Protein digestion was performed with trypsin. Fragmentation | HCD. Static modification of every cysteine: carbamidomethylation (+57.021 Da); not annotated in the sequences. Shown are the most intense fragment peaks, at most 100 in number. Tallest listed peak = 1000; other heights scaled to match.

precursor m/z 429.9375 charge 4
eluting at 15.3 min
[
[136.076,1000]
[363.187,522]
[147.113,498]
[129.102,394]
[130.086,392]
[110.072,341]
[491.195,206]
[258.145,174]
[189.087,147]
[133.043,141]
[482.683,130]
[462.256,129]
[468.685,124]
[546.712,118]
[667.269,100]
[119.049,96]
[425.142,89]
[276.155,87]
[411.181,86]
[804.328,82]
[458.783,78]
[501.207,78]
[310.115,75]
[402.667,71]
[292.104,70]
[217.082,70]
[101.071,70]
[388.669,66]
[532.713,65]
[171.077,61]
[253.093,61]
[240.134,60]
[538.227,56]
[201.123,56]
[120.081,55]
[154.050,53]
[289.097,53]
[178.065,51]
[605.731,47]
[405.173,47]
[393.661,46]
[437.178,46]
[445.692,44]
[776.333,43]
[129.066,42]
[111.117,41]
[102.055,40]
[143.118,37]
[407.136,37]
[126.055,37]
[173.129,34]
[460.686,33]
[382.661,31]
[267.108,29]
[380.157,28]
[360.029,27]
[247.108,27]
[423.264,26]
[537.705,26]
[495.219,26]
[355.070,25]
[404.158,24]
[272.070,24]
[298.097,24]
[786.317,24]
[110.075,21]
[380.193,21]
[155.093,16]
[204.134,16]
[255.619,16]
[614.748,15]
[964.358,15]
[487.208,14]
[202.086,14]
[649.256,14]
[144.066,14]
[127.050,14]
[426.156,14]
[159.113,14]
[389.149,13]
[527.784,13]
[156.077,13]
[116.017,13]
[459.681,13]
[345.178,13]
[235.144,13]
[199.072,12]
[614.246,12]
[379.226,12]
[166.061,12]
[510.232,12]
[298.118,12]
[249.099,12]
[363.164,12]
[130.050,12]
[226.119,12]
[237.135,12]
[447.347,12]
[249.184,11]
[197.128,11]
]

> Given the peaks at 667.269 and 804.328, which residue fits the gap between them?
The match is histidine (H): gap 137.059, residue mass 137.059.

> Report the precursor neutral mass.
Take the m/z, subtract 1.00728, multiply what remains by 4, and you get 1715.721 Da.

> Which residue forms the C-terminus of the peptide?
Lysine (K)

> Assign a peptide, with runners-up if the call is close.
GDHDLEHCQYVSEK - 99%

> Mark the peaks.
101.071: imm. Q
102.055: imm. E
110.072: imm. H
129.102: y1-H2O
130.086: y1-NH3
133.043: imm. C(cam)
136.076: imm. Y
147.113: y1
189.087: int(SE-CO)
199.072: int(SE-H2O)
217.082: int(SE)
249.099: int(EH-H2O)
253.093: int(DH)
258.145: y2-H2O
267.108: int(EH)
276.155: y2
289.097: int(CQ)
292.104: b3-H2O
298.097: int(HC)
310.115: b3
345.178: y3-H2O
363.187: y3
380.193: int(LEH)
393.661: b7-H2O++
402.667: b7++
425.142: b4
426.156: int(HCQ)
462.256: y4
482.683: b8++
495.219: int(HDLE)
510.232: a5
537.705: b9-H2O++
538.227: b5
546.712: b9++
649.256: b6-H2O
667.269: b6
776.333: a7
786.317: b7-H2O
804.328: b7
964.358: b8

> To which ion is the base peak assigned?
The m/z 136.076 peak is imm. Y, meaning the immonium ion of tyrosine.

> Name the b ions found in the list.
b3, b4, b5, b6, b7, b8 and b9.

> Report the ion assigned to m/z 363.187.
The ion observed at m/z 363.187 is y3. It represents the last 3 residues (SEK), charge 1+.